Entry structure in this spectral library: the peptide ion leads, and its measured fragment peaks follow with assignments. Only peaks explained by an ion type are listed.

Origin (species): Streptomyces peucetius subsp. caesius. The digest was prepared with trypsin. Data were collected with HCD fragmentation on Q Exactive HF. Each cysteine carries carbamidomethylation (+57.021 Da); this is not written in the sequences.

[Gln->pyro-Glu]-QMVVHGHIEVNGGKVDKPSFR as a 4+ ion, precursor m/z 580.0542
988.533;100 [y18^2+]
848.453;17 [y7]
772.355;44 [b7]
749.391;31 [y6]
744.359;20 [a7]
716.876;19 [y13^2+]
652.359;24 [y12^2+]
634.370;50 [y5]
626.329;19 [y17^3+]
602.821;20 [y11^2+]
507.745;17 [b9^2+]
506.271;89 [y4]
342.150;16 [b3]
175.119;67 [y1]
Probability correct: 0.99

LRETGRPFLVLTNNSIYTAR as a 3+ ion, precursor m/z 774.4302
1608.876;28 [y14]
1251.667;27 [y11]
1152.615;55 [y10]
1053.589;31 [b9-NH3]
1039.518;62 [y9]
1026.542;31 [y18^2+]
940.495;25 [b8-NH3]
938.474;29 [y8]
906.513;19 [b16^2+]
849.967;16 [b15^2+]
840.971;18 [b15-H2O^2+]
824.422;28 [y7]
768.418;17 [precursor-H2O^3+]
749.431;18 [b13^2+]
710.379;32 [y6]
696.381;17 [b6-NH3]
527.296;28 [b9-NH3^2+]
510.268;31 [y4]
357.209;43 [b6^2+]
270.192;16 [b2]
253.166;46 [b2-NH3]
245.129;19 [int. PF]
217.134;17 [int. PF-CO]
216.099;17 [int. TN]
215.140;18 [int. LT]
201.124;22 [int. SI]
197.130;23 [int. LT-H2O]
175.119;100 [y1]
173.129;29 [int. SI-CO]
Probability correct: 0.99

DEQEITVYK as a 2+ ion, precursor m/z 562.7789
880.476;15 [y7]
863.447;12 [y7-NH3]
623.377;27 [y5]
510.294;49 [y4]
431.742;10 [y7-H2O^2+]
409.245;19 [y3]
373.137;10 [b3]
310.177;67 [y2]
258.109;19 [int. EQ]
245.077;47 [b2]
240.097;11 [int. EQ-H2O]
230.113;7 [int. EQ-CO]
217.082;100 [a2]
201.124;8 [int. TV]
173.129;10 [int. TV-CO]
147.113;48 [y1]
136.076;11 [immonium Y]
130.086;32 [y1-NH3]
129.103;51 [y1-H2O]
102.055;34 [immonium E]
101.071;35 [immonium Q]
88.040;15 [a1]
86.097;47 [immonium L/I]
84.081;40 [immonium K-NH3]
84.045;45 [immonium E-H2O]
Probability correct: 0.99

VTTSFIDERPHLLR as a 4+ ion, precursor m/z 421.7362
691.882;36 [y11^2+]
648.364;24 [y10^2+]
635.401;31 [y5]
631.334;4 [b6-H2O]
574.832;34 [y9^2+]
518.287;31 [y8^2+]
460.776;100 [y7^2+]
451.768;7 [y7-H2O^2+]
401.286;11 [y3]
396.252;15 [y6^2+]
318.200;5 [y5^2+]
288.205;5 [y2]
286.150;5 [int. ER]
251.149;8 [int. HL]
235.110;7 [int. SF]
227.175;17 [int. LL]
223.155;11 [int. HL-CO]
207.113;21 [int. SF-CO]
203.102;11 [int. TT]
201.123;11 [b2]
199.181;21 [int. LL-CO]
185.092;15 [int. TT-H2O]
175.121;39 [y1]
173.129;25 [a2]
158.092;6 [y1-NH3]
120.081;50 [immonium F]
Probability correct: 0.99